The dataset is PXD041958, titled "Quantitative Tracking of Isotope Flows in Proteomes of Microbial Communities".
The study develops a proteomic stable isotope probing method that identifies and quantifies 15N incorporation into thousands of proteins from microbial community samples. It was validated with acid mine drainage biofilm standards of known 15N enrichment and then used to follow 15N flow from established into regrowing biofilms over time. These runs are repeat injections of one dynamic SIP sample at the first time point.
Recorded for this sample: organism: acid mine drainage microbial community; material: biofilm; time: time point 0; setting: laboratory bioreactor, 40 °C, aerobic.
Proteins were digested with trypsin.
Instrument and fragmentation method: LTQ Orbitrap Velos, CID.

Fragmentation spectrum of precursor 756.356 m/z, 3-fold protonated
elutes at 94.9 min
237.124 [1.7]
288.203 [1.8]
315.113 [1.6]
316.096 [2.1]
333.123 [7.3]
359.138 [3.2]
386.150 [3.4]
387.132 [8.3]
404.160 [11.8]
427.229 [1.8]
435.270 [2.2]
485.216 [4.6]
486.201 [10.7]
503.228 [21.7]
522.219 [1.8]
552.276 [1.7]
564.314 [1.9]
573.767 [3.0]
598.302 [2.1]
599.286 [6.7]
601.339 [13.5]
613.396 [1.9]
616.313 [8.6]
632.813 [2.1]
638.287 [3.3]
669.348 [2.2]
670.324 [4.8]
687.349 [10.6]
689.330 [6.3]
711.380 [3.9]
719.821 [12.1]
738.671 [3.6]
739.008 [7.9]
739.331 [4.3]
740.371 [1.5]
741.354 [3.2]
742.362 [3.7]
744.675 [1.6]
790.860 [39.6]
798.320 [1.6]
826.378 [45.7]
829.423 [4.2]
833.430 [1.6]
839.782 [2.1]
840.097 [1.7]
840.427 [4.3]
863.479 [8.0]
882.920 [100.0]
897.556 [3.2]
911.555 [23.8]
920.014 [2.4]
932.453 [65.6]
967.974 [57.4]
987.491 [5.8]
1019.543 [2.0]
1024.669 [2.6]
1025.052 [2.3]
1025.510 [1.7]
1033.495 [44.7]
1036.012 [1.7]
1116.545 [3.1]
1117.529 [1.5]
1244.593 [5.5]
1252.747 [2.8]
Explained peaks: 669.35: y6+, 573.77: y10++, 638.29: y11++, 719.82: y12++, 790.86: y14++, 826.38: y15++, 882.92: y16++, 932.45: y17++, 967.97: y18++, 1033.50: y19++, 689.33: y19+++, 333.12: b3+, 404.16: b4+, 503.23: b5+, 616.31: b6+, 687.35: b7+, 829.42: b9+, 315.11: b3-H2O+, 316.10: b3-NH3+, 386.15: b4-H2O+, 387.13: b4-NH3+, 485.22: b5-H2O+, 486.20: b5-NH3+, 598.30: b6-H2O+, 599.29: b6-NH3+, 670.32: b7-NH3+, 740.37: b8-H2O+, 741.35: b8-NH3+
Best candidate: SNMAVIAAAYQ[Deamidated]YAQDHGWAAK
Confidence in the match: likely
Competing matches: SNMAVIAAAYQYAQ[Deamidated]DHGWAAK (unlikely)
The peaks do not settle the modification site.
Observed mass: 2266.046 Da